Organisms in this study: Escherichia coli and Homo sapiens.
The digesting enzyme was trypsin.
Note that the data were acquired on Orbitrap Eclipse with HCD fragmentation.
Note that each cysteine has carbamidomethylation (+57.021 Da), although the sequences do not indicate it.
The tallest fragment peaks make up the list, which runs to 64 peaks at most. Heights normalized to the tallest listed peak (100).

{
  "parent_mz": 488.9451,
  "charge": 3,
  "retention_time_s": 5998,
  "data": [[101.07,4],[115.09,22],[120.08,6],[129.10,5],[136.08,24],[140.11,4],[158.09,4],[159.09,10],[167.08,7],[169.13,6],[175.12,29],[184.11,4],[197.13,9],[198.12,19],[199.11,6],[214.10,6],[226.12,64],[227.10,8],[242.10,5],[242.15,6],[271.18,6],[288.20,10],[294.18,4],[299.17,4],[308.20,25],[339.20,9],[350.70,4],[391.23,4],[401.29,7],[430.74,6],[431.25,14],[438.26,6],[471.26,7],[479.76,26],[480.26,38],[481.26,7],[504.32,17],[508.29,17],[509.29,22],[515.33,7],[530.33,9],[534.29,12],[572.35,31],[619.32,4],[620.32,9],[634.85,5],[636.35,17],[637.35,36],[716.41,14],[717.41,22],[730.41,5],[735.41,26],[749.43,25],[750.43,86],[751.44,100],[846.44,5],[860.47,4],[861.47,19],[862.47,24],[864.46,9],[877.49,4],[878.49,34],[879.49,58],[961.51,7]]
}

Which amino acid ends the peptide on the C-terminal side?
Arginine (R).

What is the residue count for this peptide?
It has 13 residues.

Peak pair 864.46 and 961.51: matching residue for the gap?
The match is proline (P): gap 97.05, residue mass 97.05.

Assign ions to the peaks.
b12-NH3++ = 637.35; y5 = 572.35; y1 = 175.12; y6 = 735.41; internal-PPL = 308.20; imm. Y = 136.08; b5 = 504.32; internal-PPLPE = 534.29; y7 = 864.46; b2 = 197.13; y8 = 961.51; y8++ = 481.26; y4 = 515.33; a2 = 169.13; b7 = 730.41; y7-H2O = 846.44; y11++ = 634.85; b4 = 391.23; b3 = 294.18; y1-NH3 = 158.09; internal-GGK(prop) = 299.17

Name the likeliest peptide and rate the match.
PVPPLPEYGGK(prop)VR (prob. 90%)

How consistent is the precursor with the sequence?
Calculated m/z 488.9452 implies an error of -0.1 ppm.

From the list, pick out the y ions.
y1, y4, y5, y6, y7, y8 and y11.